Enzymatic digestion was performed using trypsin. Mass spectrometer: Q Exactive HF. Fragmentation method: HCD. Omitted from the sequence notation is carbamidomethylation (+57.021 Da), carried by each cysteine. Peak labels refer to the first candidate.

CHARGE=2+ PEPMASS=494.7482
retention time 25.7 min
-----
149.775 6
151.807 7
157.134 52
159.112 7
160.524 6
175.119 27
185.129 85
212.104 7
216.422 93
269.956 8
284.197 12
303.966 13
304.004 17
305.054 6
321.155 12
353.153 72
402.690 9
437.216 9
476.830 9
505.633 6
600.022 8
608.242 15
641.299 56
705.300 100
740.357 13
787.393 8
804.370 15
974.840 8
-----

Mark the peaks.
a2 at 157.13; y1 at 175.12; b2 at 185.13; int PN at 212.10; b3 at 284.20; y6-64^2 at 321.16; y6^2 at 353.15; y7^2 at 402.69; y5 at 608.24; y6-64 at 641.30; y6 at 705.30; y7 at 804.37

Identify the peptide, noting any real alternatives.
AIVPNDM[Oxidation]GR (almost certain, 98%)

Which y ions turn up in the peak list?
y1, y5, y6 and y7.

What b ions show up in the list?
b2 and b3.

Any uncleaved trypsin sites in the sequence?
No missed sites.

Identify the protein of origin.
NADPH:adrenodoxin oxidoreductase, mitochondrial (fdxr, E7FB58), residues 372 to 380.